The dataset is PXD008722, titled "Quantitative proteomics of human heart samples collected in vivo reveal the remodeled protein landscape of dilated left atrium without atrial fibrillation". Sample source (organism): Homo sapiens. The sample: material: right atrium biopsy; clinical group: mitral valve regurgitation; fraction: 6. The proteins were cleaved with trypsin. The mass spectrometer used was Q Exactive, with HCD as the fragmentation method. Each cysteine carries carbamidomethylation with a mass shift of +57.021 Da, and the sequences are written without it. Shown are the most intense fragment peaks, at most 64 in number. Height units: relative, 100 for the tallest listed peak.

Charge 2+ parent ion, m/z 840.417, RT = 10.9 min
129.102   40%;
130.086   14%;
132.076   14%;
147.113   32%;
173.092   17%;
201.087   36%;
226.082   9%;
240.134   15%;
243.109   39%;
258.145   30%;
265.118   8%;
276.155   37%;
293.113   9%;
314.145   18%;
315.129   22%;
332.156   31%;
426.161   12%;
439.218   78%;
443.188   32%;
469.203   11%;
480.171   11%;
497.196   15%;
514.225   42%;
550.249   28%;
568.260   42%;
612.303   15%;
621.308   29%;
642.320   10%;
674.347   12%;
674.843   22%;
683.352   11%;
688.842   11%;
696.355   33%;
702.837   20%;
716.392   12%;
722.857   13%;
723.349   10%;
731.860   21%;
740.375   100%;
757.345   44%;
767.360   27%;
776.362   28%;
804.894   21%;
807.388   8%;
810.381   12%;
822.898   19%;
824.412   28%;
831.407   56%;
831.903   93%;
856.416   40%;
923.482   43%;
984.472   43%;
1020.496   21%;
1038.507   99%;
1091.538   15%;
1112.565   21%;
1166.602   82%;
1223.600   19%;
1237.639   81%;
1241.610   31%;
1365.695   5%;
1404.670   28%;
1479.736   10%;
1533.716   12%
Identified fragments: 129.102 y1-H2O; 130.086 y1-NH3; 147.113 y1; 173.092 a2; 201.087 b2; 243.109 internal NQ; 258.145 y2-H2O; 265.118 internal EY-CO; 276.155 y2; 293.113 internal EY; 314.145 internal NQA; 315.129 b3; 426.161 b4-NH3; 439.218 y3; 443.188 b4; 497.196 b5-NH3; 514.225 b5; 550.249 y4-H2O; 568.260 y4; 612.303 b11-H2O++; 621.308 b11++; 642.320 b6; 674.347 y11-H2O++; 674.843 y11-NH3++; 683.352 y11++; 696.355 y5; 702.837 b12++; 731.860 y12-NH3++; 740.375 y12++; 757.345 b7; 767.360 b13++; 804.894 y13++; 807.388 y6-NH3; 824.412 y6; 831.407 prec-H2O++; 831.903 prec-NH3++; 856.416 b8; 923.482 y7; 984.472 b9; 1020.496 y8-H2O; 1038.507 y8; 1112.565 b10; 1166.602 y9; 1223.600 b11-H2O; 1237.639 y10; 1241.610 b11; 1365.695 y11; 1404.670 b12; 1479.736 y12; 1533.716 b13
Candidate sequences: {"AENQAKDVQKEYEK": "99%"}
Mods: none
Matched intensity: 89%
Backbone bonds with an ion: 13 of 13
Observed mass: 1678.819 Da